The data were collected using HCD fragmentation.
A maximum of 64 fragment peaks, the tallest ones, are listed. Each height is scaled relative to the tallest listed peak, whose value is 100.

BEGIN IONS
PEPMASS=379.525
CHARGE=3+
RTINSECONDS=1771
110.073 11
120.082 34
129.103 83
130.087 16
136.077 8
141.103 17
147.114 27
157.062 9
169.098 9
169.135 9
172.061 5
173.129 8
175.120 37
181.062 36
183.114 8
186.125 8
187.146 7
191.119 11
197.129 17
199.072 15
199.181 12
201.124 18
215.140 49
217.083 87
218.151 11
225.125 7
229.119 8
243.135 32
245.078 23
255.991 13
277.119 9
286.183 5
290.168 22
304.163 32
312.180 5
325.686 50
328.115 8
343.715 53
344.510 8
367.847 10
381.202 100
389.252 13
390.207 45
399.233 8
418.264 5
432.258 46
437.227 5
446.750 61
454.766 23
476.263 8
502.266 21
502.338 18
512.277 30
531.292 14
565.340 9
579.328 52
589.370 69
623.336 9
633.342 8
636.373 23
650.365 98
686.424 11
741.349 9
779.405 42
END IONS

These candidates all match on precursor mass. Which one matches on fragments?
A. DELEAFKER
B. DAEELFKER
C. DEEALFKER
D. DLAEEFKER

Select A (DELEAFKER). The b and y ion matches total 11 for A, 5 for B, 7 for C and 6 for D.

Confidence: confident, 99%
Ions assigned: 120.082 (immonium F) | 175.120 (y1) | 215.140 (internal EL-CO) | 217.083 (a2) | 225.125 (internal EL-H2O) | 243.135 (internal EL) | 245.078 (b2) | 290.168 (y4^2+) | 304.163 (y2) | 325.686 (y5^2+) | 381.202 (y6-H2O^2+) | 390.207 (y6^2+) | 432.258 (y3) | 446.750 (y7^2+) | 502.266 (y8-H2O^2+) | 579.328 (y4) | 633.342 (y5-NH3) | 650.365 (y5) | 779.405 (y6)